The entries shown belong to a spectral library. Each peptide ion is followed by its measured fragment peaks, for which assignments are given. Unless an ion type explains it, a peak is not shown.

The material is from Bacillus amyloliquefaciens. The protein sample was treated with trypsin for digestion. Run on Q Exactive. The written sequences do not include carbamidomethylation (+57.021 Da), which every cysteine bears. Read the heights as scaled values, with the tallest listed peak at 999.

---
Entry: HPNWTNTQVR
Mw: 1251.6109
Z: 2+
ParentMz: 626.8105
moz: [110.07, 175.12, 212.10, 235.12, 331.15, 617.81, 718.38, 904.46, 1001.48, 1018.50, 1115.56]
intensity: [999, 100, 153, 679, 621, 813, 198, 698, 134, 526, 666]
assignment: ["immonium H", "y1+", "internal PN", "b2+", "b3-H2O+", "p-H2O++", "y6+", "y7+", "y8-NH3+", "y8+", "y9+"]
Confidence: confident, 99%

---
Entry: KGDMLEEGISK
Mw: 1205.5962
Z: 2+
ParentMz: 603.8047
moz: [101.11, 104.05, 129.10, 130.09, 147.11, 169.10, 186.12, 201.12, 216.13, 234.14, 245.13, 283.14, 284.12, 301.15, 304.10, 347.23, 404.25, 432.19, 515.29, 533.29, 545.28, 595.30, 656.31, 662.34, 674.32, 775.42, 803.36, 860.38, 906.46, 973.46, 1021.48, 1060.49, 1078.51]
intensity: [49, 37, 999, 233, 548, 31, 48, 35, 126, 626, 51, 37, 32, 100, 27, 27, 168, 30, 29, 135, 49, 103, 28, 137, 50, 109, 24, 220, 135, 188, 82, 89, 356]
assignment: ["a1+", "immonium M", "y1-H2O+", "y1-NH3+", "y1+", "b2-NH3+", "b2+", "internal IS", "y2-H2O+", "y2+", "internal ML", "b3-H2O+", "b3-NH3+", "b3+", "internal GDM", "y3+", "y4+", "b4+", "y5-H2O+", "y5+", "b5+", "p-NH3++", "b6-H2O+", "y6+", "b6+", "y7+", "b7+", "b8+", "y8+", "b9+", "y9+", "b10+", "y10+"]
Confidence: confident, 99%

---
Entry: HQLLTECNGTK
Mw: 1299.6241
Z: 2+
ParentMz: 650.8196
moz: [110.07, 129.10, 130.09, 133.04, 147.11, 214.15, 242.15, 248.11, 248.16, 249.10, 266.13, 305.18, 361.20, 379.21, 492.29, 579.25, 708.30, 809.35, 922.43, 1035.52, 1146.55, 1163.57]
intensity: [999, 498, 148, 43, 290, 43, 39, 50, 45, 262, 415, 43, 120, 122, 45, 173, 98, 224, 231, 380, 127, 139]
assignment: ["immonium H", "y1-H2O+", "y1-NH3+", "immonium C(cam)", "y1+", "internal QL-CO", "internal QL", "b2-H2O+", "y2+", "b2-NH3+", "b2+", "y3+", "b3-H2O+", "b3+", "b4+", "y5+", "y6+", "y7+", "y8+", "y9+", "y10-NH3+", "y10+"]
Confidence: confident, 99%